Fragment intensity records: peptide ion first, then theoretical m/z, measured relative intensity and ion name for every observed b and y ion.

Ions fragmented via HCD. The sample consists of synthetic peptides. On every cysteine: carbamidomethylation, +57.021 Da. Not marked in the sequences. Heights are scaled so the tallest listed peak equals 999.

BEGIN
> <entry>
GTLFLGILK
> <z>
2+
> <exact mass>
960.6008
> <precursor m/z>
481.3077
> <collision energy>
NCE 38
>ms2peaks
147.113 753 [y1+]
159.076 369 [b2+]
260.197 999 [y2+]
373.281 293 [y3+]
430.302 638 [y4+]
543.386 864 [y5+]
690.455 782 [y6+]
803.539 242 [y7+]
END

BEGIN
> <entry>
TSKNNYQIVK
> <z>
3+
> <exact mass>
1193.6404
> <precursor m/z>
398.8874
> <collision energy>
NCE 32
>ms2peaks
147.113 999 [y1+]
189.087 122 [b2+]
216.116 9 [b4++]
244.166 17 [y4++]
246.181 684 [y2+]
273.138 12 [b5++]
317.182 52 [b3+]
325.697 15 [y5++]
354.669 54 [b6++]
359.265 396 [y3+]
431.225 175 [b4+]
475.241 36 [b8++]
487.324 272 [y4+]
503.788 107 [y8++]
545.268 229 [b5+]
547.304 104 [y9++]
650.387 142 [y5+]
708.331 76 [b6+]
764.430 94 [y6+]
836.390 38 [b7+]
878.473 289 [y7+]
END

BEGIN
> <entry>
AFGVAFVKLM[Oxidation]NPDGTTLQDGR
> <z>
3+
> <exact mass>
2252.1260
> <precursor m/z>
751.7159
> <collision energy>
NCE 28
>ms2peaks
175.119 180 [y1+]
219.113 459 [b2+]
232.140 107 [y2+]
276.134 490 [b3+]
347.167 69 [y3+]
375.203 196 [b4+]
446.240 80 [b5+]
475.226 104 [y4+]
530.257 71 [y10++]
689.358 107 [y6+]
781.386 275 [y14++]
790.405 92 [y7+]
830.920 209 [y15++]
847.427 363 [y8+]
904.454 444 [y16++]
939.973 999 [y17++]
962.454 80 [y9+]
989.507 80 [y18++]
1018.018 480 [y19++]
1059.506 373 [y10+]
1173.549 78 [y11+]
END

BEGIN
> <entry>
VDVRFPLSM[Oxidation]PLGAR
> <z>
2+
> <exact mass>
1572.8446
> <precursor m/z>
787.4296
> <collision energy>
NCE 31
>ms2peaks
175.119 44 [y1+]
215.103 12 [b2+]
246.156 3 [y2+]
303.178 7 [y3+]
314.171 4 [b3+]
470.272 47 [b4+]
479.263 9 [y9++]
513.314 25 [y5+]
531.276 3 [b9++]
552.797 5 [y10++]
617.341 19 [b5+]
630.848 6 [y11++]
660.350 4 [y6+]
680.382 999 [y12++]
714.393 5 [b6+]
827.477 7 [b7+]
914.509 7 [b8+]
957.519 40 [y9+]
1061.545 12 [b9+]
1104.587 19 [y10+]
1399.740 6 [b13+]
END

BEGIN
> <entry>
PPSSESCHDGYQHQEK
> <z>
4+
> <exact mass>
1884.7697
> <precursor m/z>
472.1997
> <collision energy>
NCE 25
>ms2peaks
404.214 49 [y3+]
445.212 130 [y7++]
463.526 65 [y11+++]
494.862 47 [b13+++]
498.219 62 [b5+]
502.725 88 [y8++]
537.548 65 [b14+++]
541.273 100 [y4+]
564.562 144 [y14+++]
571.255 140 [y9++]
596.913 999 [y15+++]
673.259 75 [b12++]
694.786 57 [y11++]
802.823 79 [y13++]
846.339 94 [y14++]
END

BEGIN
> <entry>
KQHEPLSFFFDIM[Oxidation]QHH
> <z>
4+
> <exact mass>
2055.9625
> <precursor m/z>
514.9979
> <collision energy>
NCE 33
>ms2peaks
147.071 8 [y2++]
156.077 999 [y1+]
197.614 30 [b3++]
211.101 8 [y3++]
257.161 38 [b2+]
262.135 122 [b4++]
284.618 105 [y4++]
293.136 224 [y2+]
310.661 296 [b5++]
341.160 219 [y5++]
364.164 43 [y8+++]
367.203 246 [b6++]
394.220 222 [b3+]
398.674 77 [y6++]
410.719 182 [b7++]
421.194 136 [y3+]
472.208 151 [y7++]
484.253 415 [b8++]
512.243 18 [y12+++]
523.262 266 [b4+]
545.742 137 [y8++]
557.788 332 [b9++]
568.230 403 [y4+]
619.277 36 [y9++]
620.315 31 [b5+]
631.322 75 [b10++]
662.793 36 [y10++]
681.314 145 [y5+]
688.835 170 [b11++]
745.377 11 [b12++]
767.861 9 [y12++]
796.341 177 [y6+]
820.431 59 [b7+]
943.409 93 [y7+]
967.500 74 [b8+]
1090.477 37 [y8+]
1114.568 21 [b9+]
END